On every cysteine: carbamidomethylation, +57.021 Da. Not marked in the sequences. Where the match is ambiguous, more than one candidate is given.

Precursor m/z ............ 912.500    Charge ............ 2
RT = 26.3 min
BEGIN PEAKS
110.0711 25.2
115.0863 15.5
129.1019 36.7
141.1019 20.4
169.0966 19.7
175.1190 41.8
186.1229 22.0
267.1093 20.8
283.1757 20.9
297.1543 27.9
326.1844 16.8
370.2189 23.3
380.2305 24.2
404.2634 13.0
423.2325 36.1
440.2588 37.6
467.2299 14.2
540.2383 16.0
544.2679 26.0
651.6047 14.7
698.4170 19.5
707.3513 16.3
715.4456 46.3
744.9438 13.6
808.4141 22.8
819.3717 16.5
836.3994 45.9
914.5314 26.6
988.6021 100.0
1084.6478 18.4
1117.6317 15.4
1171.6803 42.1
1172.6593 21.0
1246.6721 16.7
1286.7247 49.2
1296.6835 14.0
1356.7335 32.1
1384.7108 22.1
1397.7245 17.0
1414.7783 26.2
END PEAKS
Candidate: AAARAHEEPPGLLAPPAR (0.90)
Mods: none
Molecular formula: C80H130N26O23
Calculated monoisotopic mass: 1822.9802 Da
Intensity explained: 57%
Precursor neutral mass: 1822.985 Da
Residues whose order the peaks leave open: A1-R4, A5-H6, P10-G11, L12-A14, P15-A17
Fragment assignments: 988.6021 (y10) | 836.3994 (b8) | 175.1190 (y1) | 440.2588 (y4) | 423.2325 (y4-NH3) | 1356.7335 (a14) | 544.2679 (b11²⁺) | 110.0711 (H immonium) | 370.2189 (b4) | 1384.7108 (b14) | 186.1229 (a3) | 267.1093 (internal-HE) | 141.1019 (internal-AP-CO) | 169.0966 (internal-AP) | 326.1844 (y3-NH3) | 1246.6721 (y12) | 819.3717 (b8-NH3) | 707.3513 (b7) | 115.0863 (a2) | 1117.6317 (y11) | 467.2299 (b9²⁺) | 1296.6835 (b13-NH3)

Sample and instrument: Sample conditions: run type: standard. The method of fragmentation was HCD. No biological sample was used; the peptides were synthesised.